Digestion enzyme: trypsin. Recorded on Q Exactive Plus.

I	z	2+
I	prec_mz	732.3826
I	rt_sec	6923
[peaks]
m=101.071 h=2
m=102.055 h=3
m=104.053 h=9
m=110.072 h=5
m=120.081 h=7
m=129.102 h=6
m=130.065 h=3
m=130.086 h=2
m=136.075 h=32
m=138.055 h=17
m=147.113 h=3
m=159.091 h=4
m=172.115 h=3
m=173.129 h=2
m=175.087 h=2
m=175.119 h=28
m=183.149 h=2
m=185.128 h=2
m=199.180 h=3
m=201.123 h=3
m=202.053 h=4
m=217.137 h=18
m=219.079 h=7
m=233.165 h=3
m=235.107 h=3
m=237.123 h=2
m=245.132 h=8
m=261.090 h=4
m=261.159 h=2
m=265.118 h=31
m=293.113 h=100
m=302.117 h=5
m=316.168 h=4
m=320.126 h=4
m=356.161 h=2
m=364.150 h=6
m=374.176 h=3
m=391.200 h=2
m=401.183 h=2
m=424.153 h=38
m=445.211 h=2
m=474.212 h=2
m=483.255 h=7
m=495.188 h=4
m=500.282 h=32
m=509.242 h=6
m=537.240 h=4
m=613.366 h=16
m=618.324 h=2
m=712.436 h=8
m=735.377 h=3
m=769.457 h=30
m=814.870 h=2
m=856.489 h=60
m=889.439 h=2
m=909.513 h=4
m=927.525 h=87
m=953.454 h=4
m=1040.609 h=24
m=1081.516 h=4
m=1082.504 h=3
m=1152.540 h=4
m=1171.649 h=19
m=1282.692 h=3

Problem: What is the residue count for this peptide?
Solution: A total of 13 residues.

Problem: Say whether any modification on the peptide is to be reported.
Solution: No reportable modification.

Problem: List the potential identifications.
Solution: YEMIASGVLPIDR
ID confidence: 99%

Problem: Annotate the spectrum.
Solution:
* 175.119 = y1
* 500.282 = y4
* 613.366 = y5
* 712.436 = y6
* 769.457 = y7
* 856.489 = y8
* 927.525 = y9
* 1040.609 = y10
* 1171.649 = y11
* 293.113 = b2
* 424.153 = b3
* 537.240 = b4
* 483.255 = y4-17
* 909.513 = y9-18
* 1282.692 = y12-18
* 265.118 = a2
* 509.242 = a4
* 185.128 = int. IA
* 217.137 = int. MI-28
* 245.132 = int. MI
* 261.090 = int. EM
* 316.168 = int. MIA
* 356.161 = int. EMI-18
* 374.176 = int. EMI
* 445.211 = int. EMIA
* 102.055 = imm. E
* 104.053 = imm. M
* 136.075 = imm. Y